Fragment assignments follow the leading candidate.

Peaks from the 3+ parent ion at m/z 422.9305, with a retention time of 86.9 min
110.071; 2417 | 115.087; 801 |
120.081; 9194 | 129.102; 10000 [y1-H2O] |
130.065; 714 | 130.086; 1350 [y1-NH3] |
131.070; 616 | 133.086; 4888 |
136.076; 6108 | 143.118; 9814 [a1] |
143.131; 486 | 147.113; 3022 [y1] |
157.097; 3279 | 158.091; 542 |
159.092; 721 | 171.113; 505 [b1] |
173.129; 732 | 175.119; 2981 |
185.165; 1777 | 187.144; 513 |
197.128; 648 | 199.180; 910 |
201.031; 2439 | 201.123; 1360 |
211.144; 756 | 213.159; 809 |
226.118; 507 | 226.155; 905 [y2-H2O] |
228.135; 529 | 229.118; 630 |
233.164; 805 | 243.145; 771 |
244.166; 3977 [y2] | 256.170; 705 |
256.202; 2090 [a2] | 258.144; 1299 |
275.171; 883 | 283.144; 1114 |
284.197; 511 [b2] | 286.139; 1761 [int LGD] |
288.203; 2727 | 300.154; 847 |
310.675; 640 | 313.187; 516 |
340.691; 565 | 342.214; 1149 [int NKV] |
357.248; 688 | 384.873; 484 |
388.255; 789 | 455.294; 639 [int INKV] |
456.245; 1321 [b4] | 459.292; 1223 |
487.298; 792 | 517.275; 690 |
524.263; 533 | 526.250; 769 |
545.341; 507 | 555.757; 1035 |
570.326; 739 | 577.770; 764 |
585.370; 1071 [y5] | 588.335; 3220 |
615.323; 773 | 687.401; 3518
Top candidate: [Carbamidomethyl]-ILGDLINKVPK, 0.70
Precursor neutral mass: 1265.770 Da

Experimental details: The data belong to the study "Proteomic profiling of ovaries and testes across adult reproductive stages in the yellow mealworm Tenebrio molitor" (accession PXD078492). Derived from Tenebrio molitor. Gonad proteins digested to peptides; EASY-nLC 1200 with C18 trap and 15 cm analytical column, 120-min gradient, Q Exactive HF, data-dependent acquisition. Proteolytic enzyme: trypsin. Data were collected with HCD fragmentation on Q Exactive HF.